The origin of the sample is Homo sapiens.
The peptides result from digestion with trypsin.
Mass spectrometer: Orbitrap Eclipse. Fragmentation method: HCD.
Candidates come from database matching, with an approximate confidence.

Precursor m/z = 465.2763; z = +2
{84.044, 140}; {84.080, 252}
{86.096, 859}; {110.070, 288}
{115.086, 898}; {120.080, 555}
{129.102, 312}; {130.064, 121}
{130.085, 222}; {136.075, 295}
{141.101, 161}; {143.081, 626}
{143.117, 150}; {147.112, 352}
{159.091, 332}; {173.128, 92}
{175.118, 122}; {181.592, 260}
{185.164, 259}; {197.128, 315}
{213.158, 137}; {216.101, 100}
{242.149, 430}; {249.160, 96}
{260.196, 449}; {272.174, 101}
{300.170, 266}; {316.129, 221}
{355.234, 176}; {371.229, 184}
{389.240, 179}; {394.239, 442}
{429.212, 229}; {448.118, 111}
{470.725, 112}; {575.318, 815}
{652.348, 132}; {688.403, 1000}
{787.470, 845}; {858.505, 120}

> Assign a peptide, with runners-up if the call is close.
AAVLWELK (near certain)

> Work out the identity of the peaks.
84.044 = imm. E-H2O, 84.080 = imm. K-NH3, 86.096 = imm. L/I, 115.086 = a2, 129.102 = y1-H2O, 130.085 = y1-NH3, 143.081 = b2, 147.112 = y1, 159.091 = imm. W, 185.164 = int VL-CO, 213.158 = int VL, 242.149 = b3, 260.196 = y2, 272.174 = int LW-CO, 300.170 = int LW, 316.129 = int WE, 355.234 = b4, 371.229 = y3-H2O, 389.240 = y3, 394.239 = y6++, 429.212 = int LWE, 575.318 = y4, 652.348 = b6-H2O, 688.403 = y5, 787.470 = y6, 858.505 = y7

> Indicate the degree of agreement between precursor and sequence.
Computed m/z 465.2764, giving -0.2 ppm error.

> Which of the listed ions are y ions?
y1, y2, y3, y4, y5, y6 and y7.